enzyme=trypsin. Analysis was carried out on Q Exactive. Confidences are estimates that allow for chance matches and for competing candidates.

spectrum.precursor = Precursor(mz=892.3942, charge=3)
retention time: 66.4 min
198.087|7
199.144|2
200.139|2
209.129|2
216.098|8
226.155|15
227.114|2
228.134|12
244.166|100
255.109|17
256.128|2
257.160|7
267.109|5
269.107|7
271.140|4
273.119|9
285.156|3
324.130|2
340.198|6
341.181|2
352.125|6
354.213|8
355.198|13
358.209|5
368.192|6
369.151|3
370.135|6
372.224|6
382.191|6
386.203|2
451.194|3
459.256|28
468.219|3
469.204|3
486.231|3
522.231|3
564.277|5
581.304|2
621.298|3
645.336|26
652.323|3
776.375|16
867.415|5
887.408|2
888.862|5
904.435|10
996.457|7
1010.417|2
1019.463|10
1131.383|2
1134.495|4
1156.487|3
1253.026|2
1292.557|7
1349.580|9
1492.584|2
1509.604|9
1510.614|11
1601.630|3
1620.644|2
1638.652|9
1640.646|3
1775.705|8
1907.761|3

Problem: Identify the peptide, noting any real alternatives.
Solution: GIGGTGNVLMHEC[Carbamidomethyl]GGTDDQMWSQPK
Confidence: near certain
Close rivals: none found

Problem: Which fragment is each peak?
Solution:
internal SQ-H2O: 198.09
a3: 200.14
internal SQ: 216.10
y2-H2O: 226.16
b3: 228.13
y2: 244.17
internal TGN-H2O: 255.11
a4: 257.16
internal HE: 267.11
internal MH: 269.11
internal GNV: 271.14
internal TGN: 273.12
b4: 285.16
y3-H2O: 354.21
y3-NH3: 355.20
a5: 358.21
b5-H2O: 368.19
y3: 372.22
internal LMH: 382.19
b5: 386.20
y4: 459.26
y5: 645.34
y6: 776.38
y7-NH3: 887.41
y7: 904.44
y17++: 1010.42
y8: 1019.46
y9: 1134.50
y23++: 1253.03
y11: 1292.56
y12: 1349.58
y13-NH3: 1492.58
y13: 1509.60
y13 isotope: 1510.61
y14-H2O: 1620.64
y14: 1638.65
y15: 1775.71